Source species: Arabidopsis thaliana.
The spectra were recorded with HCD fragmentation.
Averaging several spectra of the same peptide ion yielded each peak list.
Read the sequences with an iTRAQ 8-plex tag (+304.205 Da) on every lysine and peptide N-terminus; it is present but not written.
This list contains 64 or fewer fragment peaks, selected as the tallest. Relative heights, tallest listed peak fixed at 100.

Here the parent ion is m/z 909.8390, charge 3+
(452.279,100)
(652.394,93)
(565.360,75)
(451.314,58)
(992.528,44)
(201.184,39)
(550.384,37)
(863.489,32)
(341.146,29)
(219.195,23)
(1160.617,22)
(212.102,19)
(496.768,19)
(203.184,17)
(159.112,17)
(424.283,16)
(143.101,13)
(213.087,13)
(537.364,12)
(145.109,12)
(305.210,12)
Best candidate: FISPNEVSVETIDGGNTIVK, probability 90%
Mods: only the fixed ones | Calculated monoisotopic mass: 2726.4952 Da | Share of listed intensity explained: 78%
What each peak is: 212.102 (int. PN), 305.210 (tag ion), 341.146 (int. PNE), 424.283 (a1), 451.314 (y1), 452.279 (b1), 537.364 (a2), 550.384 (y2), 565.360 (b2), 652.394 (b3), 863.489 (b5), 992.528 (b6), 1160.617 (b8-H2O)